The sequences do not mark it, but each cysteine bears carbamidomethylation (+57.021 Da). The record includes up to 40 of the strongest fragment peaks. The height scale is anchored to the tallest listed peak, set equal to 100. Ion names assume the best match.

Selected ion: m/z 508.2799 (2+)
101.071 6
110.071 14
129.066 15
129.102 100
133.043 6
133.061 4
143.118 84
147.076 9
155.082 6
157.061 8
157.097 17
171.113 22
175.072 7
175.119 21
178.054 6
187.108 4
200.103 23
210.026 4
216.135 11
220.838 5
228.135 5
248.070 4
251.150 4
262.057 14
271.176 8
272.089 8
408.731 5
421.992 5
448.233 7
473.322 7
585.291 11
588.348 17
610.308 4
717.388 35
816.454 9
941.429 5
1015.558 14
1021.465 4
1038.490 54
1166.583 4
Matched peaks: 175.119 [y1 +R] | 473.322 [y4 +AVK] | 588.348 [y5 +D] | 717.388 [y6 +E] | 816.454 [y7 +V] | 408.731 [y7 2+] | 129.066 [b2 +AG] | 200.103 [b3 +A] | 101.071 [a2] | 1015.558 [precursor] | 228.135 [internal GAV]
Peptide: AGAVEDAVKR, 0.98
PTMs: none; Calculated mass: 1014.5458 Da; Share of listed intensity explained: 26%; Cleavages seen: 6 of 9; Measured neutral mass: 1014.545 Da; Termini: one end was not made by the enzyme

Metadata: Digestion: trypsin. Data acquired on Orbitrap Fusion. Fragment m/z values are singly charged equivalents where a charge could be assigned, and as recorded otherwise.